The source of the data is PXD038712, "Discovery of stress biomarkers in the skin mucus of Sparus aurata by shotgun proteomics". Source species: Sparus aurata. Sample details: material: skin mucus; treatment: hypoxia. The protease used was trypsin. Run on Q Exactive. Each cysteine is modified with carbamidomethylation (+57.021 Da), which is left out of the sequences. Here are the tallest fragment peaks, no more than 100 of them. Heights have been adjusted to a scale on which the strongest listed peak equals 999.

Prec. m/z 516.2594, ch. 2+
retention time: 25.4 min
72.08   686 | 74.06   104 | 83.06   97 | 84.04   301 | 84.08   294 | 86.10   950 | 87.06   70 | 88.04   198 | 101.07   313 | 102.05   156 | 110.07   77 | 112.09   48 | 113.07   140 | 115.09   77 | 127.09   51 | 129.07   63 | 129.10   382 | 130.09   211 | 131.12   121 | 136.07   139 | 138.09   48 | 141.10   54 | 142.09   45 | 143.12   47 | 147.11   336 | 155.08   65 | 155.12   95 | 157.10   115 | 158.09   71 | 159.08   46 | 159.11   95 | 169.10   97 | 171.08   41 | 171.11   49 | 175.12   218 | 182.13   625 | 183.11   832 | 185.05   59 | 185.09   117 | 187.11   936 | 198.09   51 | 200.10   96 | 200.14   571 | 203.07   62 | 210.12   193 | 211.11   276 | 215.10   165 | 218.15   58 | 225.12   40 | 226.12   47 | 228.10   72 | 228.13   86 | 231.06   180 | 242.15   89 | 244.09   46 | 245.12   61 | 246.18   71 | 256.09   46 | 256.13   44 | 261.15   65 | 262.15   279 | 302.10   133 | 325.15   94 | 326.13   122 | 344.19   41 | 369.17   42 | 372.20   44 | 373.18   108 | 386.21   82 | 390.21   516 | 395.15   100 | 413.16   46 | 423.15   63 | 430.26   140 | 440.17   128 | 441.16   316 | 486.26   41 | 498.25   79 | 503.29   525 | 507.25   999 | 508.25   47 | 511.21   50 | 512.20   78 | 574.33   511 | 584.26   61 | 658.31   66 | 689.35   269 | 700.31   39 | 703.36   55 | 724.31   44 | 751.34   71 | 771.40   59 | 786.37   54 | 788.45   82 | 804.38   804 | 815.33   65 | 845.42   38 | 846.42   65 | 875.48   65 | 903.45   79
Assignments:
V immonium	72.08
Q-NH3 immonium	84.04
L/I immonium	86.10
D immonium	88.04
a1	101.07
R-NH3 immonium	112.09
y1-NH3	158.09
y1	175.12
int. VD-CO	187.11
a2	200.14
int. DD-CO	203.07
b2-H2O	210.12
b2-NH3	211.11
int. VD	215.10
b2	228.13
int. DD	231.06
int. LQ	242.15
y2-NH3	245.12
y2	262.15
int. DDA	302.10
b3-H2O	325.15
b3-NH3	326.13
y3-H2O	372.20
y3-NH3	373.18
y3	390.21
b4-H2O	440.17
b4-NH3	441.16
y4-NH3	486.26
y4	503.29
parent-H2O++	507.25
b5-H2O	511.21
b5-NH3	512.20
y5	574.33
y6	689.35
y7-H2O	786.37
y7	804.38
y8	903.45
Leading candidate: QVDDALQSR
Confidence: 99%
Not ruled out: none
Monoisotopic mass: 1030.5043 Da
Backbone bonds with an ion: 8 of 8
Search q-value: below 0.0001
From protein: Plectin b (LOC115567390, A0A671WSJ2)
Order not shown by the fragments: none